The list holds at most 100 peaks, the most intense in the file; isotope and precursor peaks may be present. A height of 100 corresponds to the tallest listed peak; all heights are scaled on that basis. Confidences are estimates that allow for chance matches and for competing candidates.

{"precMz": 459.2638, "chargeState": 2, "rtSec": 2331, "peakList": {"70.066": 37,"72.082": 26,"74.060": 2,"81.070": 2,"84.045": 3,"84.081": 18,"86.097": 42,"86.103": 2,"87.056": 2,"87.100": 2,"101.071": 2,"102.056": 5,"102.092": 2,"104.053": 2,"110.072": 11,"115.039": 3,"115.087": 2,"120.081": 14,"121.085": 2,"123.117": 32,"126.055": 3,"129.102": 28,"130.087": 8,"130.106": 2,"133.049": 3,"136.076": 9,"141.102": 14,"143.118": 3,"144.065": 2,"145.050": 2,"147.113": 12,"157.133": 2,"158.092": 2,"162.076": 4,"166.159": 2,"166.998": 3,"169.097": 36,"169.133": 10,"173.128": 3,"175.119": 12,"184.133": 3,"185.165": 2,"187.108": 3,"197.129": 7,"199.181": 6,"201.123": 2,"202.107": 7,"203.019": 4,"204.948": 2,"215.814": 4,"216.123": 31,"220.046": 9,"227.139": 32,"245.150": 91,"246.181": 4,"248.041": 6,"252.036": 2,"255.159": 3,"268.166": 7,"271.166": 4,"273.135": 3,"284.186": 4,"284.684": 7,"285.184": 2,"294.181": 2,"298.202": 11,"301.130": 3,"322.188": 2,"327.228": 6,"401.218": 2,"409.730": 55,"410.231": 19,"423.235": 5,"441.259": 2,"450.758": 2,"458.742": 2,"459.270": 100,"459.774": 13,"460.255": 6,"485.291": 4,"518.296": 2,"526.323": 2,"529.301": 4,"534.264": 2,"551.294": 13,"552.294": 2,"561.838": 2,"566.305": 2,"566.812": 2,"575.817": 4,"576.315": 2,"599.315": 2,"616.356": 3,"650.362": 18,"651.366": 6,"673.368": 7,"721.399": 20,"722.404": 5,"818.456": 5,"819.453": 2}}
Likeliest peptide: VPAVQTFR - high, 99%
Chemical formula: C42H68N12O11 | Calculated monoisotopic mass: 916.5131 Da | Precursor error: -0.0 ppm | Share of listed intensity explained: 29% | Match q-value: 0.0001 | From protein: peptidylprolyl isomerase (Esi_0201_0031, D8LI28) | Species: Ectocarpus siliculosus | Neutral mass: 916.513 Da | Residues the ladder does not order: none
Fragment matches:
70.07  P immonium
72.08  V immonium
74.06  T immonium
84.05  Q-17 immonium
101.07  Q immonium
120.08  F immonium
121.09  F immonium 13C
158.09  y1-17
169.13  a2
175.12  y1
197.13  b2
268.17  b3
322.19  y2
401.22  y7-17^2
409.73  y7^2
410.23  y7^2 13C
423.24  y3
534.26  y4-17
551.29  y4
552.29  y4 13C
650.36  y5
651.37  y5 13C
721.40  y6
722.40  y6 13C
818.46  y7
819.45  y7 13C

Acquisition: The sample is from Ectocarpus siliculosus. Proteins were proteolysed with trypsin. Spectra were acquired by HCD fragmentation; the instrument was Q Exactive HF-X.